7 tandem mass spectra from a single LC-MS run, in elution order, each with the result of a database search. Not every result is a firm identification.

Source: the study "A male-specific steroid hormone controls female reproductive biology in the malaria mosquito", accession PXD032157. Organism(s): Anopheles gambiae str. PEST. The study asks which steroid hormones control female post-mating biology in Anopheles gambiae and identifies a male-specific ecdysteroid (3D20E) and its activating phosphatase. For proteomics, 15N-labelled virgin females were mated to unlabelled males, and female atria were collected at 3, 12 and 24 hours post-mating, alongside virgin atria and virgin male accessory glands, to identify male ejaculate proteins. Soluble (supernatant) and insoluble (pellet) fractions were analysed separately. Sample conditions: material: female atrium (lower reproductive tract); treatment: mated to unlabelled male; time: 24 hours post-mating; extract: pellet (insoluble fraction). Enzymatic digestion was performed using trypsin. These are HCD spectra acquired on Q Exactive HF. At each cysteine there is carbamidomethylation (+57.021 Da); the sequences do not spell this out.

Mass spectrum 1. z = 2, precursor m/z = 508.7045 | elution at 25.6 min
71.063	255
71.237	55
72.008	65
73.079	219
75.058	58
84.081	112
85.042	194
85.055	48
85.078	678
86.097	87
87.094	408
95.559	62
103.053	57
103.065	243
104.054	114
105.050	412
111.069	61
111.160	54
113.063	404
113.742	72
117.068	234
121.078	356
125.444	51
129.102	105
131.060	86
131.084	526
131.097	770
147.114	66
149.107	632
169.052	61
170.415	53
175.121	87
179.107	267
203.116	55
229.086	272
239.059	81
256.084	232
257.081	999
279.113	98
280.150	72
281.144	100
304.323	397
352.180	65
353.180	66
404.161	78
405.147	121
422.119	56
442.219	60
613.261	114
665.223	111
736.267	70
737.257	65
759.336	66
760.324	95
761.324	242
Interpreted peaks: none made
Shortlist: no confident match
Neutral mass: 1015.394 Da

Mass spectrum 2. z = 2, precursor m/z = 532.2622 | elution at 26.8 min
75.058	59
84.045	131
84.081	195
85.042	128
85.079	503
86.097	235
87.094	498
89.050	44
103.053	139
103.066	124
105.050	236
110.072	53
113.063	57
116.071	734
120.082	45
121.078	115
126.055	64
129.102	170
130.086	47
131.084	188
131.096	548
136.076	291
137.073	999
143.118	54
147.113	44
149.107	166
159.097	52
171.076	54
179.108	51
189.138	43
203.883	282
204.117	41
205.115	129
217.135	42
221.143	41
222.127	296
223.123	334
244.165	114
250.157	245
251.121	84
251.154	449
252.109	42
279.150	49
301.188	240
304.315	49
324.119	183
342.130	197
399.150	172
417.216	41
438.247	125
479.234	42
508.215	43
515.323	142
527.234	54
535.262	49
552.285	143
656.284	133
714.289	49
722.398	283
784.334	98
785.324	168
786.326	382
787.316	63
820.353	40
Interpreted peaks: none made
Shortlist: no peptide assigned
Neutral mass: 1062.510 Da

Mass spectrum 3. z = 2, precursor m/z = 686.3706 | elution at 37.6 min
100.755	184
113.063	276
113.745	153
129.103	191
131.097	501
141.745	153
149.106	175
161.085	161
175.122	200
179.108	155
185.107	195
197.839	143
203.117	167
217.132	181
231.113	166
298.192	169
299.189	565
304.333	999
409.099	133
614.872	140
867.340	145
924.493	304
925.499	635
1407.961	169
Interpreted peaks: none made
Shortlist: no confident match
Neutral mass: 1370.727 Da

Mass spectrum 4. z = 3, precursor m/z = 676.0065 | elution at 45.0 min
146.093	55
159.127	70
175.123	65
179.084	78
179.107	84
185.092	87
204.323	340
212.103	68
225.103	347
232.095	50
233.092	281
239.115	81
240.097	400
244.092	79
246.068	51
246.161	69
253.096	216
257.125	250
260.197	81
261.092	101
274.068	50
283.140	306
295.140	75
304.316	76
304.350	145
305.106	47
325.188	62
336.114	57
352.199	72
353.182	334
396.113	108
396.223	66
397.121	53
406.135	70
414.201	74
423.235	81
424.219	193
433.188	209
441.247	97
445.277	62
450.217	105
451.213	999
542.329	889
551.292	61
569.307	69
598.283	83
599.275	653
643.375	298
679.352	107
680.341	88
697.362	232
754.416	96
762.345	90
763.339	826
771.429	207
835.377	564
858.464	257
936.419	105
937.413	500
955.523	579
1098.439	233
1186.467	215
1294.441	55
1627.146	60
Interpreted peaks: 260.197 (y2 +IK), 445.277 (y4 +GQ), 542.329 (y5 +P), 643.375 (y6 +T), 771.429 (y7 +Q), 858.464 (y8 +S), 955.523 (y9 +P), 257.125 (b2 +QQ), 441.247 (b4 +LA), 569.307 (b5 +Q), 697.362 (b6 +Q), 754.416 (y7-NH3), 239.115 (b2-H2O), 240.097 (b2-NH3), 352.199 (b3-H2O), 353.182 (b3-NH3), 423.235 (b4-H2O), 424.219 (b4-NH3), 551.292 (b5-H2O), 679.352 (b6-H2O), 680.341 (b6-NH3), 283.140 (internal PGQ), 396.223 (internal PGQI), 414.201 (internal PSQT)
Shortlist: {"QQLAQQMENPSQTPGQIK": 0.99}
Theoretical neutral mass: 2024.9949 Da; Cleavages seen: 11 of 17; Neutral mass: 2024.998 Da

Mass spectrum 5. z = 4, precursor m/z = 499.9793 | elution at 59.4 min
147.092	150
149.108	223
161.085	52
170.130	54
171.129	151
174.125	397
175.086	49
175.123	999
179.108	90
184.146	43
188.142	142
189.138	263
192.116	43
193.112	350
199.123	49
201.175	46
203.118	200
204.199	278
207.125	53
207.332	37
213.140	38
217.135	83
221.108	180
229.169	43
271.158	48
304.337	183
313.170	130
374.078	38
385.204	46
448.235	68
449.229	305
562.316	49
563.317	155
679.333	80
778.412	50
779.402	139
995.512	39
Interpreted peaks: none made
Shortlist: no confident match
Neutral mass: 1995.888 Da

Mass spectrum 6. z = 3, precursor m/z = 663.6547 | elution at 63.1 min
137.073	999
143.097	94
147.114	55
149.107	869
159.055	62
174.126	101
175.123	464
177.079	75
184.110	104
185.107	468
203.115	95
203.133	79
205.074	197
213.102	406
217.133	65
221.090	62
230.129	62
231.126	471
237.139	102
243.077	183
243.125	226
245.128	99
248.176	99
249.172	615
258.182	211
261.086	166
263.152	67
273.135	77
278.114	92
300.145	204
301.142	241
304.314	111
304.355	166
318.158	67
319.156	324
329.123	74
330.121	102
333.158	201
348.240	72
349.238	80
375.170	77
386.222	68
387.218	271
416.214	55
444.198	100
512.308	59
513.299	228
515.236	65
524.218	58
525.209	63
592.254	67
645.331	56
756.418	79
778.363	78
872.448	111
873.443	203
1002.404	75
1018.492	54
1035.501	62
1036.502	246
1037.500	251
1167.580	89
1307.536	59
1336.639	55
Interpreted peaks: none made
Shortlist: unassigned
Neutral mass: 1987.942 Da

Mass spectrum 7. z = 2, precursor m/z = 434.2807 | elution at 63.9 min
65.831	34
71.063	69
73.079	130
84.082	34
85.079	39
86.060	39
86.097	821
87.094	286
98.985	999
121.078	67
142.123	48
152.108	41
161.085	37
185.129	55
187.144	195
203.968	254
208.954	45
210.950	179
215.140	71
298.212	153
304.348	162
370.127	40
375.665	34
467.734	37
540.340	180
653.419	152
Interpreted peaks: none made
Shortlist: unknown
Neutral mass: 866.547 Da